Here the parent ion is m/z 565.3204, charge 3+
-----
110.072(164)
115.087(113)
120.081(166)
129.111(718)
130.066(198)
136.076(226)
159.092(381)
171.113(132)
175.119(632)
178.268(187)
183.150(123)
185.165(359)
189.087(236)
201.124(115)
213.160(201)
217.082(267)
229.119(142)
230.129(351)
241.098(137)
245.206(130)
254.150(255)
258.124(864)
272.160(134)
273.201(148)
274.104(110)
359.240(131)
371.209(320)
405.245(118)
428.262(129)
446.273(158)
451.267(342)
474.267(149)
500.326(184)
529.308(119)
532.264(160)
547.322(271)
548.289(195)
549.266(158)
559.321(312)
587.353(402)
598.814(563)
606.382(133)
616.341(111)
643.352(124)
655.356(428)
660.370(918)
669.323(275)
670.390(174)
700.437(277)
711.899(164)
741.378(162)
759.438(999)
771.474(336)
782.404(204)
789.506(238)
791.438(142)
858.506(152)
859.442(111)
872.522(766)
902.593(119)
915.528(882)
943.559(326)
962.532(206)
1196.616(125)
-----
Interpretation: LGTLITEAIIHHYGR (99%)
Precursor error: +4.9 ppm
Share of listed intensity explained: 27%
Backbone bonds with an ion: 9 of 14
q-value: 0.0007
Protein: Hypothetical conserved protein (RHE_PF00246, Q2JZ50)
Measured neutral mass: 1692.939 Da
Order not fixed by the main ion series: L1-G2, E7-I9, H12-G14
Peak annotations: 175.119 = y1; 532.264 = y4; 669.323 = y5; 782.404 = y6; 548.289 = y9++; 1196.616 = y10; 598.814 = y10++; 655.356 = y11++; 711.899 = y12++; 171.113 = b2; 272.160 = b3; 258.124 = y4-NH3++; 254.150 = b3-H2O; 559.321 = parent-H2O+++; 110.072 = imm H; 136.076 = imm Y

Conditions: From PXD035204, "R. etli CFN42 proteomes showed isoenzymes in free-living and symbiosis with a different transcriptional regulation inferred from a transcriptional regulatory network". Organism(s): Rhizobium etli CFN 42. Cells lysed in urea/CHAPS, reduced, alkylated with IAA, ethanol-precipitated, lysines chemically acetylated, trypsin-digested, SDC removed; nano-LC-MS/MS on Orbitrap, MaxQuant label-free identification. The sample: strain: CFN42; material: free-living cells; setting: free-living culture; time: 6 h growth; medium: minimal medium with ammonium chloride and succinate. Proteolysis was carried out with trypsin. Fragmentation: HCD; instrument: LTQ.